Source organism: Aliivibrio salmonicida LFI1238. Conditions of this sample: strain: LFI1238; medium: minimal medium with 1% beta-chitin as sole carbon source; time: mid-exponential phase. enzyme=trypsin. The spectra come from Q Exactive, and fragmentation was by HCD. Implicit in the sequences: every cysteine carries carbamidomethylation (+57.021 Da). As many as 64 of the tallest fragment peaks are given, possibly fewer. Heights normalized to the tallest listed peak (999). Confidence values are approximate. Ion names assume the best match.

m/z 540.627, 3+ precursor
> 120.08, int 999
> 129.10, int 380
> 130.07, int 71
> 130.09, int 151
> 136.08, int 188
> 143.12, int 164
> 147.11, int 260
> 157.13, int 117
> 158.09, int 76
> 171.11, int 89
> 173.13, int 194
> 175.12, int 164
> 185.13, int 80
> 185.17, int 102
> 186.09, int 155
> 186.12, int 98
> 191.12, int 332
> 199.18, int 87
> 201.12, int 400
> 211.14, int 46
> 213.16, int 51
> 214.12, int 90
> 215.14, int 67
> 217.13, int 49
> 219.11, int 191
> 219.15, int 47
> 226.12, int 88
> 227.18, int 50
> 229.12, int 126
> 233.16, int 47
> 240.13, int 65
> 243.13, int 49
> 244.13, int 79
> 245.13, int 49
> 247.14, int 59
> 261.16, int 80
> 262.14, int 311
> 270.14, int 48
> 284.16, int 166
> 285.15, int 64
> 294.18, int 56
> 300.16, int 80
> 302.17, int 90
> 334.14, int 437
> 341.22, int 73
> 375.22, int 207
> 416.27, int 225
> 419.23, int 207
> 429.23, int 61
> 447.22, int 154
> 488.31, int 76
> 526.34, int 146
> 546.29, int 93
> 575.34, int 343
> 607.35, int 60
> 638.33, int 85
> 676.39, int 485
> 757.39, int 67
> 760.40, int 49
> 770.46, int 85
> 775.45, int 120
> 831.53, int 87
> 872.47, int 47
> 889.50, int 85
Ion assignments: y1 = 147.11 | y2 = 262.14 | y3 = 375.22 | y4 = 488.31 | y5 = 575.34 | y6 = 676.39 | y7 = 775.45 | y8 = 889.50 | b2 = 219.11 | b3 = 334.14 | b4 = 447.22 | b5 = 546.29 | y1-18 = 129.10 | y1-17 = 130.09 | y2-18 = 244.13 | y8-17 = 872.47 | a2 = 191.12 | a4 = 419.23 | NA-28 internal = 158.09 | VT-28 internal = 173.13 | IV-28 internal = 185.17 | NA internal = 186.09 | VN-28 internal = 186.12 | LL-28 internal = 199.18 | VT internal = 201.12 | IV internal = 213.16 | VN internal = 214.12 | LL internal = 227.18 | DI internal = 229.12 | TSL-18 internal = 284.16 | VNA internal = 285.15 | ADI internal = 300.16 | TSL internal = 302.17 | SLLD internal = 429.23 | F immonium = 120.08
Putative peptide: FADIVNANVTSLLDK, very high
Chemical formula: C72H118N18O24
Calculated monoisotopic mass: 1618.8566 Da
Matched intensity: 73%
Bonds covered: 12 of 14
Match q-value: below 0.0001
Source protein: Phage shock protein A (pspA, B6ERA4)
Location: 7-21
Precursor neutral mass: 1618.859 Da